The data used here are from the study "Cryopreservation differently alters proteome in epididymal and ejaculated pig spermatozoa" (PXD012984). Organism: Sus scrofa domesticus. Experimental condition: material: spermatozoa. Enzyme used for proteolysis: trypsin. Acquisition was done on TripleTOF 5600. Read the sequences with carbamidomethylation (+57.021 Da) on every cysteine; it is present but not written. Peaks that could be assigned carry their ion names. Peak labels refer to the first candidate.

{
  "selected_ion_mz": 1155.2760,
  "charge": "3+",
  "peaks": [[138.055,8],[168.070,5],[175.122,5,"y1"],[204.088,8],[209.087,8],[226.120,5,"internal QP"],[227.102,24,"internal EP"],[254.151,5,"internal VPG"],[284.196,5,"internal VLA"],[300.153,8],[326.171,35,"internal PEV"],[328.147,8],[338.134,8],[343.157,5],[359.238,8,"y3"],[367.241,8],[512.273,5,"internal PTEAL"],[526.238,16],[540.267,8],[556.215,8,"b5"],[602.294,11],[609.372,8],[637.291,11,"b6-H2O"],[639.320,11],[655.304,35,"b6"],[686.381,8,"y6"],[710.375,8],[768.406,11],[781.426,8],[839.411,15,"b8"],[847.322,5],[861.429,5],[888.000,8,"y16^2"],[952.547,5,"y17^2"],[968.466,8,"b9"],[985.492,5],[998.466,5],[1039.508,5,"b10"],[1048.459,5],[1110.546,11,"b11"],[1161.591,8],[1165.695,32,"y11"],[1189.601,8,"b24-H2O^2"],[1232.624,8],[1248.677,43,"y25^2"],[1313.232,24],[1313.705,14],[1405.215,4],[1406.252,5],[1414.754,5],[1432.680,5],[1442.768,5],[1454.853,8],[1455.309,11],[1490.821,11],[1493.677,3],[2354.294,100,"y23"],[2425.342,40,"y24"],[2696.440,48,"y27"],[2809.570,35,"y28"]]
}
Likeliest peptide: EAEPEVLAEAAPGGPAAERQPEVPGVILPTEALR (fairly confident)
Elemental formula: C152H247N41O51
Calculated mass: 3462.7995 Da
Explained intensity: 64%
Backbone bonds with an ion: 13 of 33
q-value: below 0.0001
Precursor neutral mass: 3462.806 Da